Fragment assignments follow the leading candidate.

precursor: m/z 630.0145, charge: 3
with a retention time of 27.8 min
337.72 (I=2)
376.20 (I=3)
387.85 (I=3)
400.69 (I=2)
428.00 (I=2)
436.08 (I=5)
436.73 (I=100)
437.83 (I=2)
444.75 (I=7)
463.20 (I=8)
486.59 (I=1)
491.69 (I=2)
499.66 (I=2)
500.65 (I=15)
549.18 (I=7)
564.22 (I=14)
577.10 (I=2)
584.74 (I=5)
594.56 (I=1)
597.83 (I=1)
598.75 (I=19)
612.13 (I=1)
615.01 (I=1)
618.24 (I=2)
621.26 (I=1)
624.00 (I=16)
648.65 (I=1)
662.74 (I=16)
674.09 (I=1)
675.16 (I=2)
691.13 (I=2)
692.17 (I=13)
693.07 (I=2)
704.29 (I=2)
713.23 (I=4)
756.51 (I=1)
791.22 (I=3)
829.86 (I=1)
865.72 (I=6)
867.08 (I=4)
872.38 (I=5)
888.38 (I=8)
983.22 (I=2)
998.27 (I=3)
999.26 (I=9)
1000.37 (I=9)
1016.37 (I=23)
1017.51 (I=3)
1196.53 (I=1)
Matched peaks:
ion	m/z
y1	376.20
y2	463.20
y3	564.22
y4	692.17
y5	791.22
y6	888.38
y6(2+)	444.75
y7	1016.37
b6	872.38
b6(2+)	436.73
b7	1000.37
b7(2+)	500.65
b8(2+)	549.18
b9	1196.53
b9(2+)	598.75
b10(2+)	662.74
b11(2+)	713.23
precursor-H2O(3+)	624.00
y4 13C	693.07
y7 13C	1017.51
Best hit: [TMT6plex]-REGNADQPVQTSK[TMT6plex] [0.99]
Theoretical neutral mass: 1887.0216 Da
Share of listed intensity explained: 80%
Backbone bonds with an ion: 7 of 12
From protein: REST corepressor 3 (Rcor3, Q6PGA0)
Taxon: Mus musculus
Observed mass: 1887.022 Da
Order not shown by the fragments: R1-D6

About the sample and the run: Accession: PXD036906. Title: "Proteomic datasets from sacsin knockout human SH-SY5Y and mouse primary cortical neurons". The sample was prepared from Mus musculus. The digesting enzyme was trypsin. Peptides were fragmented with CID. Low-resolution MS/MS; allow 0.5 m/z on fragment masses.